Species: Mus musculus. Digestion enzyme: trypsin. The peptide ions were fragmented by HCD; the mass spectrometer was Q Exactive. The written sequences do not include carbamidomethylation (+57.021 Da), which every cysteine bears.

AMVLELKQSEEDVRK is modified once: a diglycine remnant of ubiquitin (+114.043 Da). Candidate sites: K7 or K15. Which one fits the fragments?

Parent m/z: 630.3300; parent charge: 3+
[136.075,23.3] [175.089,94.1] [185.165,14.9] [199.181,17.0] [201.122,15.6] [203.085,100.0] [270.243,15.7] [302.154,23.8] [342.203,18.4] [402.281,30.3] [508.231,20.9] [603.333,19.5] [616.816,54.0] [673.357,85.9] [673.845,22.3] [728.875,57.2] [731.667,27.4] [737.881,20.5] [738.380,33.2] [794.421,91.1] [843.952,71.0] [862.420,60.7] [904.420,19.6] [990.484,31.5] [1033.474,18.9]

The peptide is AMVLELK[GG]QSEEDVRK, with the modification on K7. Fits K7, not K15: y3 at 402.281, y7 at 862.420 and y8 at 990.484.

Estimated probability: 99%
Fragment annotation: 402.281 (y3), 862.420 (y7), 990.484 (y8), 616.816 (y9^2+), 673.357 (y10^2+), 737.881 (y11^2+), 794.421 (y12^2+), 843.952 (y13^2+), 203.085 (b2), 302.154 (b3), 728.875 (y11-18^2+), 175.089 (a2), 342.203 (VLE internal), 738.380 (y11^2+ 13C)